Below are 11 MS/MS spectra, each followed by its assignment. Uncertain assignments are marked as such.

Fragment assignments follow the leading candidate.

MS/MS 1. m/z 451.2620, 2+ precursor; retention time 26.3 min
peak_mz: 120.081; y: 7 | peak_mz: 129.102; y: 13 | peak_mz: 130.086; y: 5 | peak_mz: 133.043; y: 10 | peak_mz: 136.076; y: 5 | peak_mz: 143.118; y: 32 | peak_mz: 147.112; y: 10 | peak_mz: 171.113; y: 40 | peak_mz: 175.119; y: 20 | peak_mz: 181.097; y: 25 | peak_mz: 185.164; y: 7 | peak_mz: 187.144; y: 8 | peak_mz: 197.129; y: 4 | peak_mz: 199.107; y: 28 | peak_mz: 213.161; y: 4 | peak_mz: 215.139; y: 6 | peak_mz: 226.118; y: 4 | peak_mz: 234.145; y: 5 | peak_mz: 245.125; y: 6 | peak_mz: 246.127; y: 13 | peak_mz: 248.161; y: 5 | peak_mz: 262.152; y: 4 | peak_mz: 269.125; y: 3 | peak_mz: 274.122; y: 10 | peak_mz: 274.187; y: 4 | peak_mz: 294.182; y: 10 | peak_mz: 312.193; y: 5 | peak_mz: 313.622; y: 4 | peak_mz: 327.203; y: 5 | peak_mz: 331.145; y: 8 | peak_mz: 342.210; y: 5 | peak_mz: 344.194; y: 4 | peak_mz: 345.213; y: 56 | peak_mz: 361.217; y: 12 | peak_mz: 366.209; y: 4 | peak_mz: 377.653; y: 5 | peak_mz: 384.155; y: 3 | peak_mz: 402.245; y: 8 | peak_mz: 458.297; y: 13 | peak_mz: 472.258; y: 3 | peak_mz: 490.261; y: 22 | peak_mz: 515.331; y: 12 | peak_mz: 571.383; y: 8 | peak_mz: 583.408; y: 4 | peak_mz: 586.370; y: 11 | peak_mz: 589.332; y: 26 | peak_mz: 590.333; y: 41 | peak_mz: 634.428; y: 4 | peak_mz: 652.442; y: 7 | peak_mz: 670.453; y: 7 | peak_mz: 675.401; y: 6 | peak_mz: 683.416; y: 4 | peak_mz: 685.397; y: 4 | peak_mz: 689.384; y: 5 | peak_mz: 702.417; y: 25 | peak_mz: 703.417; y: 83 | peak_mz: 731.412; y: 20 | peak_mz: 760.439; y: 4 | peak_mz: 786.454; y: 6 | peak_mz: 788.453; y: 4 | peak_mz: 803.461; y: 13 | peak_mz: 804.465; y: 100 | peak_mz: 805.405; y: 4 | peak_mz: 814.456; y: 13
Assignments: 147.112: y1 +K, 248.161: y2 +T, 345.213: y3 +P, 458.297: y4 +I, 571.383: y5 +I, 731.412: y6 +C(+57.02), 366.209: y6^2+, 171.113: b2 +GL, 331.145: b3 +C(+57.02), 129.102: y1-H2O, 130.086: y1-NH3, 327.203: y3-H2O, 143.118: a2, 294.182: int IPT-H2O, 312.193: int IPT, 133.043: immonium C(cam)
Proposed peptide: GLC(+57.02)IIPTK [99%]
Chemical formula: C40H72N10O11S
Mass error: -0.9 ppm
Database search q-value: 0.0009
Precursor neutral mass: 900.509 Da

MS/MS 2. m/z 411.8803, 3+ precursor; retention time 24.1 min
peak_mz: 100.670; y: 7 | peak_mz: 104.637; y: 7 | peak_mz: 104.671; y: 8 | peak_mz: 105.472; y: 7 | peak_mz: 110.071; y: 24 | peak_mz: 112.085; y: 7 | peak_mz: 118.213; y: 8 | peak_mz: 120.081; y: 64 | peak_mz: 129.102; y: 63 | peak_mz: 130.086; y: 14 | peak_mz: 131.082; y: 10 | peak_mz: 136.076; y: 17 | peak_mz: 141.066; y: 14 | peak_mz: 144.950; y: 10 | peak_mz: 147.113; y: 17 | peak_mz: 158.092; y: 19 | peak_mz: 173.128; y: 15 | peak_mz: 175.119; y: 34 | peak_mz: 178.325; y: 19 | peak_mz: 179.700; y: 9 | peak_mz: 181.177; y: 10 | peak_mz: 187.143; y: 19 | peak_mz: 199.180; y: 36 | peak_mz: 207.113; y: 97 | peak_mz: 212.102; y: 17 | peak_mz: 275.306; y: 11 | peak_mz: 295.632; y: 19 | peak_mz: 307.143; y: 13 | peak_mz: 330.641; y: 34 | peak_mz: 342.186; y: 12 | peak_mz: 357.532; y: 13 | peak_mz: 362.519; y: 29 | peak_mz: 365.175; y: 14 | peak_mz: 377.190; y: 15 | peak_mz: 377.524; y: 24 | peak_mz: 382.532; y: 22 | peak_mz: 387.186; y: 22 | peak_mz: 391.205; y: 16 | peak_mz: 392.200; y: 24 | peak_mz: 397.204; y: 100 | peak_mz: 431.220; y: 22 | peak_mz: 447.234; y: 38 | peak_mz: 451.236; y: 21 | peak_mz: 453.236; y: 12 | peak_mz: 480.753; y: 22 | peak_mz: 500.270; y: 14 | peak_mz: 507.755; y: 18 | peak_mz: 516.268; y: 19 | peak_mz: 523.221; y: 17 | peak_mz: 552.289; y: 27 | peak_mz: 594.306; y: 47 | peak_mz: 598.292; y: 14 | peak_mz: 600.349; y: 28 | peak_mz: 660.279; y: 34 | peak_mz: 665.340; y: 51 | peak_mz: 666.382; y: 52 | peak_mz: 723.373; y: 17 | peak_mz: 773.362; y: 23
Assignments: 147.113: y1 +K, 307.143: y2 +C(+57.02), 523.221: y4 +ES, 660.279: y5 +H, 330.641: y5^2+, 773.362: y6 +I, 387.186: y6^2+, 500.270: y8^2+ +LL, 129.102: y1-H2O, 130.086: y1-NH3, 207.113: a2, 110.071: immonium H, 120.081: immonium F
Proposed peptide: SFLLIHESC(+57.02)K [99%]
Chemical formula: C55H88N14O16S
Mass error: -2.6 ppm
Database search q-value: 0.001
Precursor neutral mass: 1232.619 Da

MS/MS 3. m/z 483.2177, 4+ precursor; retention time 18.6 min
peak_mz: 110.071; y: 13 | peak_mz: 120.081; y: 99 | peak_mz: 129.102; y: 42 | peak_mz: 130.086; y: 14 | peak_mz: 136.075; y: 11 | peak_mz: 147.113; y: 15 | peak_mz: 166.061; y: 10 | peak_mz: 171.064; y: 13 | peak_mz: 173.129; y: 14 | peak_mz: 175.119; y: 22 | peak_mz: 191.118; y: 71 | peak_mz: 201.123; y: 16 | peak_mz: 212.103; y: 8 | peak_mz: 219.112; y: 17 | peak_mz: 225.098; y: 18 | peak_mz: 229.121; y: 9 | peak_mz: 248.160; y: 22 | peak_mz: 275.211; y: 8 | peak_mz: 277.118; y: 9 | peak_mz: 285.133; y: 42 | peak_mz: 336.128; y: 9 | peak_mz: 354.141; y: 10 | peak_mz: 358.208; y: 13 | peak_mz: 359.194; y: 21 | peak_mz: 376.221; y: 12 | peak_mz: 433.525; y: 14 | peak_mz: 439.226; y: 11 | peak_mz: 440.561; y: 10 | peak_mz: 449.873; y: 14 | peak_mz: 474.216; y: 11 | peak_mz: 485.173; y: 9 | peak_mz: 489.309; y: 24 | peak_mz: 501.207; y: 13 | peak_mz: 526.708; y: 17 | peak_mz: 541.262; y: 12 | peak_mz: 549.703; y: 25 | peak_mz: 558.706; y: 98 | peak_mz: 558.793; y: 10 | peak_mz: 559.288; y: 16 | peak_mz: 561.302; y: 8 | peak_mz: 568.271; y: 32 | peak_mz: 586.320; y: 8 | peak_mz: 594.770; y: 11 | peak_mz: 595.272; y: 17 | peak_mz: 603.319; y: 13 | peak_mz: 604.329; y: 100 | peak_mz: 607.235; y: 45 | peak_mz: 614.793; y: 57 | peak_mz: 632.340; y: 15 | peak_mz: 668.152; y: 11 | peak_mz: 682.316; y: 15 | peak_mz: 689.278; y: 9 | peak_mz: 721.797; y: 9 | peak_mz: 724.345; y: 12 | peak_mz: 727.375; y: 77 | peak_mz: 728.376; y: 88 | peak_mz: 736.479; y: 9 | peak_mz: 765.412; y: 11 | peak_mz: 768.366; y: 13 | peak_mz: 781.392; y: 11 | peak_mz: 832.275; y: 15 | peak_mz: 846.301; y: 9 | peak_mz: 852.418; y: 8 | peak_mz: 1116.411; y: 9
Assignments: 147.113: y1 +K, 248.160: y2 +T, 376.221: y3 +Q, 489.309: y4 +L, 604.329: y5 +D, 285.133: b2 +FH, 1116.411: b9, 558.706: b9^2+, 607.235: b10^2+ +P, 129.102: y1-H2O, 130.086: y1-NH3, 358.208: y3-H2O, 359.194: y3-NH3, 586.320: y5-H2O, 846.301: b7-H2O, 549.703: b9-H2O^2+, 336.128: int THD-H2O, 354.141: int THD, 110.071: immonium H, 120.081: immonium F
Proposed peptide: FHM(+15.99)DSETHDPIDLQTK [90%]
Chemical formula: C82H124N22O30S
Mass error: -8.1 ppm
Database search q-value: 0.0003
Precursor neutral mass: 1928.842 Da

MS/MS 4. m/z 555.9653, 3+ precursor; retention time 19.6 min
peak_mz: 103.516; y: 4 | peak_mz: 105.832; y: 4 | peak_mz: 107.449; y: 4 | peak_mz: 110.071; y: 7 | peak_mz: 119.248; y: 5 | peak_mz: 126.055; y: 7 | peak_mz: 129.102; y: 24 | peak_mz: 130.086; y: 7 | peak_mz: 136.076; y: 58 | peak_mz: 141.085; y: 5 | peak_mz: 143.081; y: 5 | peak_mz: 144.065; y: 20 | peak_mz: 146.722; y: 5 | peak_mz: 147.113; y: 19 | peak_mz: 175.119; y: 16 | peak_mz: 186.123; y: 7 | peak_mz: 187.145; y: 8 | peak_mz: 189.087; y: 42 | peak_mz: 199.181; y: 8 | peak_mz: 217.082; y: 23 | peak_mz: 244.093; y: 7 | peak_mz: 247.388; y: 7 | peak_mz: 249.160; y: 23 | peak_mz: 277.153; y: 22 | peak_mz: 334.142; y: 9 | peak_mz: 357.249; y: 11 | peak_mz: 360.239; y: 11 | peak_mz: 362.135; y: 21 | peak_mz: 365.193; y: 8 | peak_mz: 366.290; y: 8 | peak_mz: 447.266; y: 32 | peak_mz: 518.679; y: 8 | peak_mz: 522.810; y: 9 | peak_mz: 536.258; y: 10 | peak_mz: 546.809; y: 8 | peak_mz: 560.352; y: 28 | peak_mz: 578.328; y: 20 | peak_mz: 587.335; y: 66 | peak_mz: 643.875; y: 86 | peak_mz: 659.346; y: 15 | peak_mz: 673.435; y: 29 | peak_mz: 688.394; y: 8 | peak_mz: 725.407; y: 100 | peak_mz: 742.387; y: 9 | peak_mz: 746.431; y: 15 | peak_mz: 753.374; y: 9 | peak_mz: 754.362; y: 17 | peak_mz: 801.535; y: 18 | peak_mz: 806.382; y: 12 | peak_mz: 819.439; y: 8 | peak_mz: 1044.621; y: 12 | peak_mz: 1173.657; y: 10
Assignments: 175.119: y1 +R, 360.239: y3 +GK, 447.266: y4 +S, 560.352: y5 +I, 673.435: y6 +L, 801.535: y7 +K, 1044.621: y9 +NE, 522.810: y9^2+, 1173.657: y10 +E, 587.335: y10^2+, 643.875: y11^2+ +I, 725.407: y12^2+ +Y, 217.082: b2 +DT, 578.328: y10-H2O^2+, 362.135: b3-H2O, 189.087: a2, 186.123: int GK, 244.093: int EN, 249.160: int YI-CO, 277.153: int YI, 136.076: immonium Y
Proposed peptide: DTYIENEKLISGKR [99%]
Chemical formula: C72H120N20O25
Mass error: +0.4 ppm
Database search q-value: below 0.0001
Precursor neutral mass: 1664.874 Da

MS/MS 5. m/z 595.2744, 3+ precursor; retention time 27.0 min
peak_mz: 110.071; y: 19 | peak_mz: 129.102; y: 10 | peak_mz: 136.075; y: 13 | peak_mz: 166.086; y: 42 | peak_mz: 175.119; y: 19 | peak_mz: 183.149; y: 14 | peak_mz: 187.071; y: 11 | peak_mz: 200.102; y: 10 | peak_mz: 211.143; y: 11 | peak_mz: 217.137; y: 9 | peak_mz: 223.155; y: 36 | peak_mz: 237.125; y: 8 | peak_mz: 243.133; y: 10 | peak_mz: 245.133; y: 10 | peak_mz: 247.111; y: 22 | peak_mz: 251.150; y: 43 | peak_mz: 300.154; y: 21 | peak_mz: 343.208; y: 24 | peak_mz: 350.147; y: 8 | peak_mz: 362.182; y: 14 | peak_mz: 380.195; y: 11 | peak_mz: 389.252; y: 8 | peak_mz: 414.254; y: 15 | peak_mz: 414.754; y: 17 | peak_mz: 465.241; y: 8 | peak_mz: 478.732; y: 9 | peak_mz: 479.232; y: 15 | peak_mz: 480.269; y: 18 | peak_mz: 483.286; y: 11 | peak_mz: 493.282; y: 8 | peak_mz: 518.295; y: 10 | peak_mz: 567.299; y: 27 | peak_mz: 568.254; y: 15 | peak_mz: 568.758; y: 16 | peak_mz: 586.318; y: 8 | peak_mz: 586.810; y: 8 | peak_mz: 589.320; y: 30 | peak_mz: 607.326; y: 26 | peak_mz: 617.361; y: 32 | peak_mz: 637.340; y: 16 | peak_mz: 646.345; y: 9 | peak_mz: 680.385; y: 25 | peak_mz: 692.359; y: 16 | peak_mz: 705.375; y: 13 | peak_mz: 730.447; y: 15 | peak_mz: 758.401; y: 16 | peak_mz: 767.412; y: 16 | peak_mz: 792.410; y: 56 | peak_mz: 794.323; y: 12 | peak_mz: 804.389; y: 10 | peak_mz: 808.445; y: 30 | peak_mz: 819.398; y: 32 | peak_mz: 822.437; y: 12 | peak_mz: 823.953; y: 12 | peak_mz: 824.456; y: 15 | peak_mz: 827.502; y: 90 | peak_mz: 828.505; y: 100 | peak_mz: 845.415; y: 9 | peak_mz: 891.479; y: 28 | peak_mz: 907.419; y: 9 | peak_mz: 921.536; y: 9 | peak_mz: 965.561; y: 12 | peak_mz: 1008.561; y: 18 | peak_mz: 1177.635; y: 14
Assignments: 804.389: y6, 568.254: y9^2+ +PSM(+15.99), 247.111: b2 +VM(+15.99), 129.102: y1-H2O, 110.071: immonium H, 136.075: immonium Y, 568.758: y9^2+ isotope
Proposed peptide: VM(+15.99)LMASPSM(+15.99)EDLYHK [55%]
Precursor neutral mass: 1782.801 Da

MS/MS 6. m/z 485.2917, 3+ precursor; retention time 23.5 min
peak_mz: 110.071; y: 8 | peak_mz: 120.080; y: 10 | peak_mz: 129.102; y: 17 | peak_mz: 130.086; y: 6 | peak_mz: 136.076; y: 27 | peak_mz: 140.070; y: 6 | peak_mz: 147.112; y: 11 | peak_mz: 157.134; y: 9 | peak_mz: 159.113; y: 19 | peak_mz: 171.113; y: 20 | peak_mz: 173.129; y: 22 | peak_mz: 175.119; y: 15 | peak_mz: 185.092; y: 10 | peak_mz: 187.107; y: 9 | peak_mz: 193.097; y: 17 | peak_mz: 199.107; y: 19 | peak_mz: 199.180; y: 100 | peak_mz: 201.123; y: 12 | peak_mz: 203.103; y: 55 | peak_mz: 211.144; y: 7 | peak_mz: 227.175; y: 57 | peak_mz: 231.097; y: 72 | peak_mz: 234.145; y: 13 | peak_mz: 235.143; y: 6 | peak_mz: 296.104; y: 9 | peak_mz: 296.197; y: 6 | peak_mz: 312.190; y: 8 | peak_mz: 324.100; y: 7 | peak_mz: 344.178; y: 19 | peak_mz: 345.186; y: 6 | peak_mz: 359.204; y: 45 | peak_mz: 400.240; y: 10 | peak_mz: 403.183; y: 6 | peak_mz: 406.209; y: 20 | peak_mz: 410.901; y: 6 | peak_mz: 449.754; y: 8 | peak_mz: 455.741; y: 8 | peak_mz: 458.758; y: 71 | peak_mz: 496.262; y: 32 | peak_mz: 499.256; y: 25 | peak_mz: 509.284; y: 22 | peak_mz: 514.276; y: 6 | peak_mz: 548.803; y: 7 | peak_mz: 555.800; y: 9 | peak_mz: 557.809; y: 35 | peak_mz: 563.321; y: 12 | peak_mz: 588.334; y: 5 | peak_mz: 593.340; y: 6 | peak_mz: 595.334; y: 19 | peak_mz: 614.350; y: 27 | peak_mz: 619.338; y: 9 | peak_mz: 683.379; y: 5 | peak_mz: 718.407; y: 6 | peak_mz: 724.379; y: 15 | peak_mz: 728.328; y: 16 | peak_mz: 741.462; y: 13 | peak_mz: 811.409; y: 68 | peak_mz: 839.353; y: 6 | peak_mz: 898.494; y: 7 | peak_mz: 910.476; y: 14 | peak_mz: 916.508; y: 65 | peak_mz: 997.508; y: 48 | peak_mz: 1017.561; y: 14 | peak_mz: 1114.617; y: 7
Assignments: 147.112: y1 +K, 234.145: y2 +S, 619.338: y5 +KQE, 718.407: y6 +V, 916.508: y8 +PT, 458.758: y8^2+, 1017.561: y9 +T, 509.284: y9^2+, 1114.617: y10 +P, 557.809: y10^2+, 614.350: y11^2+ +L, 227.175: b2 +LL, 129.102: y1-H2O, 130.086: y1-NH3, 898.494: y8-H2O, 449.754: y8-H2O^2+, 548.803: y10-H2O^2+, 199.180: a2, 312.190: int LPT
Proposed peptide: LLLPTPTVKQESK [99%]
Chemical formula: C66H116N16O20
Mass error: -1.3 ppm
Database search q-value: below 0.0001
Precursor neutral mass: 1452.853 Da

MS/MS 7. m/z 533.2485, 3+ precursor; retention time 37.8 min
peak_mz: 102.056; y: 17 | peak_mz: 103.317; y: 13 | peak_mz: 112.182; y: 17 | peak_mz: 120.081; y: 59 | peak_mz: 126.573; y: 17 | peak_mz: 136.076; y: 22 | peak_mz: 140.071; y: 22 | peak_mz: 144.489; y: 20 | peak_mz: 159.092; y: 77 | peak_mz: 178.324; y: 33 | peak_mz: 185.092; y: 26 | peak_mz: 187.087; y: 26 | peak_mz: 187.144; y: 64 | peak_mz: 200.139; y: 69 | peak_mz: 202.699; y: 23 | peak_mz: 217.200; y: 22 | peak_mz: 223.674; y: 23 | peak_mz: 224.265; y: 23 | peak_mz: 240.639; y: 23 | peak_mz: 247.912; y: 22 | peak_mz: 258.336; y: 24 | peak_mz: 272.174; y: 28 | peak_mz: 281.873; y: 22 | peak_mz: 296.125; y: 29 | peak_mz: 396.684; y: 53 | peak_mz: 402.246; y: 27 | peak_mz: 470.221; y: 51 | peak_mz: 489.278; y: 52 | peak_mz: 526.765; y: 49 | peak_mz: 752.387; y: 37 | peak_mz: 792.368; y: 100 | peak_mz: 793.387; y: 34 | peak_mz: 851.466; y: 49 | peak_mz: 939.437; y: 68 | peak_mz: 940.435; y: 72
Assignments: 489.278: y4, 792.368: y7 +GMD, 396.684: y7^2+, 939.437: y8 +F, 470.221: y8^2+, 526.765: y9^2+ +L, 102.056: a1, 120.081: immonium F, 159.092: immonium W, 940.435: y8 isotope
Proposed peptide: ETEWLFGMDEGRK [90%]
Chemical formula: C70H104N18O23S
Mass error: -0.4 ppm
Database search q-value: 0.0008
Precursor neutral mass: 1596.724 Da

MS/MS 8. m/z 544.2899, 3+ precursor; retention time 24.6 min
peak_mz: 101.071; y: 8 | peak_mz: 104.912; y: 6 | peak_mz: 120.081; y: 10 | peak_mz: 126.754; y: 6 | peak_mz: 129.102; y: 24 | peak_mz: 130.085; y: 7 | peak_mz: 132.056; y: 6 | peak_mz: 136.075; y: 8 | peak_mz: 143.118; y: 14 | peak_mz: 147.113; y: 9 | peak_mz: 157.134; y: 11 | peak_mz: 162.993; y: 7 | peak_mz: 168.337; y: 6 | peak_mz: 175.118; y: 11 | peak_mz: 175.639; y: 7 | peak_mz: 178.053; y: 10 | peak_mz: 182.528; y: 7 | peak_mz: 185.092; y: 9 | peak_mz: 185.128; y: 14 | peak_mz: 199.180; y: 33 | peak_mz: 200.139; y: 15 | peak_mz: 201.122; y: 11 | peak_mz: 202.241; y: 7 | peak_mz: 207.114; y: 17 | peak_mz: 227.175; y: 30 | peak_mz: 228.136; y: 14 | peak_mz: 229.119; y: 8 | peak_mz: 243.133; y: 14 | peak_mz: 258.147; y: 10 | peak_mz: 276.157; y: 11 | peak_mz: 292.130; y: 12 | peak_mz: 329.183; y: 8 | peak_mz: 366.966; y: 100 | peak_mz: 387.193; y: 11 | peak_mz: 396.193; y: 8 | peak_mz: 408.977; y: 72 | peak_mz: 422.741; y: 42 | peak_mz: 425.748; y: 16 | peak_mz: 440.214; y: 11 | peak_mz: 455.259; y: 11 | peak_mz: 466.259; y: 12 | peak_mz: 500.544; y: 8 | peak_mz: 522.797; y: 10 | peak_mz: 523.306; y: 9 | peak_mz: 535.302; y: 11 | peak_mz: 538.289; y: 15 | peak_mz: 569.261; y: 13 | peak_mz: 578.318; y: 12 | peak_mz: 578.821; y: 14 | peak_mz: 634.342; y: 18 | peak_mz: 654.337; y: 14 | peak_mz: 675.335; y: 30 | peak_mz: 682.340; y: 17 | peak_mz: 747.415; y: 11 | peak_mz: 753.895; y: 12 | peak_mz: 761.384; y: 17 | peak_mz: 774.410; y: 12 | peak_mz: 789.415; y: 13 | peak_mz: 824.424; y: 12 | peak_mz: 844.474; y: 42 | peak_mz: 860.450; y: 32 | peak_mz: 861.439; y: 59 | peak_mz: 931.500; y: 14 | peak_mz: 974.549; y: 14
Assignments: 147.113: y1 +K, 276.157: y2 +E, 634.342: y5 +TKE, 747.415: y6 +L, 844.474: y7 +P, 422.741: y7^2+, 931.500: y8 +S, 466.259: y8^2+, 522.797: y9^2+ +L, 129.102: y1-H2O, 130.085: y1-NH3, 258.147: y2-H2O, 387.193: y3-H2O, 578.318: y10-H2O^2+, 440.214: b4-H2O, 569.261: b5-H2O, 682.340: b6-H2O, 101.071: a1, 538.289: p-H2O^3+, 578.821: y10-H2O^2+ isotope
Proposed peptide: QTDLELSPLTKEEK [99%]
Chemical formula: C70H119N17O27
Mass error: +1.1 ppm
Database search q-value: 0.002
Precursor neutral mass: 1629.848 Da

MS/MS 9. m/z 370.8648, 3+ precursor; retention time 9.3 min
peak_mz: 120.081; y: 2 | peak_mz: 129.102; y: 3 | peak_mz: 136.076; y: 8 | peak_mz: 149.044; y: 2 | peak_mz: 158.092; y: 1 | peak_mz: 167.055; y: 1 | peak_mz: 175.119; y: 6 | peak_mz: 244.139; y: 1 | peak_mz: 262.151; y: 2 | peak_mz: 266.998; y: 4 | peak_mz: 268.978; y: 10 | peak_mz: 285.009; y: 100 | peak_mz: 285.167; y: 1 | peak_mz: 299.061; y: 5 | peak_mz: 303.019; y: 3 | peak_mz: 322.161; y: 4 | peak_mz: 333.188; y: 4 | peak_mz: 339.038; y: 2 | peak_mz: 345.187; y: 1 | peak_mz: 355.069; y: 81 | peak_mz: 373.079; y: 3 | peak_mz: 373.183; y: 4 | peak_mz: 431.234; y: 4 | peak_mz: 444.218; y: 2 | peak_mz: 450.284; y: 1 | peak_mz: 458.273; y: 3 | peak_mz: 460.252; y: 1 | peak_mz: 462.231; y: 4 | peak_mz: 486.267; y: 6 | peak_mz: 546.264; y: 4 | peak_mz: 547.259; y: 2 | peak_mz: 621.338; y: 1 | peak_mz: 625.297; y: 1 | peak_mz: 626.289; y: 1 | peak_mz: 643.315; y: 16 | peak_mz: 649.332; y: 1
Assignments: 175.119: y1 +R, 450.284: y3 +FK, 285.167: b2 +RQ, 547.259: b4 +FD, 158.092: y1-NH3, 120.081: immonium F
Proposed peptide: RQFDNFKR [90%]
Chemical formula: C49H75N17O13
Mass error: -0.4 ppm
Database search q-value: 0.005
Precursor neutral mass: 1109.573 Da

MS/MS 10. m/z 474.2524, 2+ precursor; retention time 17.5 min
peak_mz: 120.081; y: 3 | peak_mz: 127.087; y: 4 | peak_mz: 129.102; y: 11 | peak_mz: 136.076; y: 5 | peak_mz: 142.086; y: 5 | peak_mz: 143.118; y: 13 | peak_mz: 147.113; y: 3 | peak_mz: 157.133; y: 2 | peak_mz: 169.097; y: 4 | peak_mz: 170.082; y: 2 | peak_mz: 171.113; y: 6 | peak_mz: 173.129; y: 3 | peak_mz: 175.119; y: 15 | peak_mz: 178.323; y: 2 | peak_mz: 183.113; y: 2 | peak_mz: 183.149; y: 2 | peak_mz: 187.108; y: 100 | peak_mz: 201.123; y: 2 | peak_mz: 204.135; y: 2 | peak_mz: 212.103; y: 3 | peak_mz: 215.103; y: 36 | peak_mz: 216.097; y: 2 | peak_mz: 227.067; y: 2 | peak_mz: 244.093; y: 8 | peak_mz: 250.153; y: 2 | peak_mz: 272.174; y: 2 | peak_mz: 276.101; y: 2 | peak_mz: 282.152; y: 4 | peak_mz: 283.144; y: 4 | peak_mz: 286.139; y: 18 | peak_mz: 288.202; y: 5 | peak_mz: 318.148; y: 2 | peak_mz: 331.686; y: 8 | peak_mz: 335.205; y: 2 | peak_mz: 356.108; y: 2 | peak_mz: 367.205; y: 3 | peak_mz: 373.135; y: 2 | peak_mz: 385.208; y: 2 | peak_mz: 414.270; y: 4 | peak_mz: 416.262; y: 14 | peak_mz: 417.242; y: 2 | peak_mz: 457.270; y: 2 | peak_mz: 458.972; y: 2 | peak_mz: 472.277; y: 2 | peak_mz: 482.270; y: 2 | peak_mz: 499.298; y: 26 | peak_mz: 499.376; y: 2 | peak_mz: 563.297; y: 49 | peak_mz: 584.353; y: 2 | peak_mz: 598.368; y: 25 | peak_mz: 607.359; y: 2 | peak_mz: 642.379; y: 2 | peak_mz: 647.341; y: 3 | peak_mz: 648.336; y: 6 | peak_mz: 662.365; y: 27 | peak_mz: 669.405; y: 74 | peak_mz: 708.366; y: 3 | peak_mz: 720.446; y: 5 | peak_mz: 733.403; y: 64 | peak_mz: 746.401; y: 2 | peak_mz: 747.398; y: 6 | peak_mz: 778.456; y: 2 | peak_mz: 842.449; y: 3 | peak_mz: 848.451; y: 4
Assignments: 175.119: y1 +R, 288.202: y2 +L, 416.262: y3 +Q, 563.297: y4 +M(+15.99), 282.152: y4^2+, 662.365: y5 +V, 331.686: y5^2+, 733.403: y6 +A, 367.205: y6^2+, 215.103: b2 +DV, 286.139: b3 +A, 385.208: b4 +V, 499.298: y4-CH4SO, 250.153: y4-CH4SO^2+, 598.368: y5-CH4SO, 669.405: y6-CH4SO, 335.205: y6-CH4SO^2+, 187.108: a2, 143.118: int VA-CO, 171.113: int VA, 276.101: int M(+15.99)Q, 318.148: int AVM(+15.99)
Proposed peptide: DVAVM(+15.99)QLR [99%]
Chemical formula: C39H70N12O13S
Mass error: -0.4 ppm
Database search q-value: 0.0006
Precursor neutral mass: 946.490 Da

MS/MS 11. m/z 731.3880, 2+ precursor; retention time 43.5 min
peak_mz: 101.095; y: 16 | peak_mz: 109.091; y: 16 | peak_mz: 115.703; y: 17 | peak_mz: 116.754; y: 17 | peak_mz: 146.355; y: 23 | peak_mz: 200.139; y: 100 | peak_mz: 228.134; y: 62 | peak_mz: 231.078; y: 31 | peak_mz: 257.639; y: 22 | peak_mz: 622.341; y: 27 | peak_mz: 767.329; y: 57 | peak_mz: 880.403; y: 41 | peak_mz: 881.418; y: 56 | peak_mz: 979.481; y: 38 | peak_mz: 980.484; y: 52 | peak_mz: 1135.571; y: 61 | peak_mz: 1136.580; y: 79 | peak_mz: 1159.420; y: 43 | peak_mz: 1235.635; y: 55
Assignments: 767.329: y6, 880.403: y7 +L, 979.481: y8 +V, 1135.571: y10 +GV, 228.134: b2 +NI, 200.139: a2, 1136.580: y10 isotope
Proposed peptide: NIVGVVLGC(+57.02)NNFR [90%]
Chemical formula: C63H104N20O18S
Mass error: +3.8 ppm
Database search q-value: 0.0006
Precursor neutral mass: 1460.761 Da

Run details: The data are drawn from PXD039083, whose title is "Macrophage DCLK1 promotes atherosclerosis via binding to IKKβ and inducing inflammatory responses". Sample origin: Homo sapiens. The protein sample was treated with trypsin for digestion. Which instrument and fragmentation? Q Exactive Plus and HCD.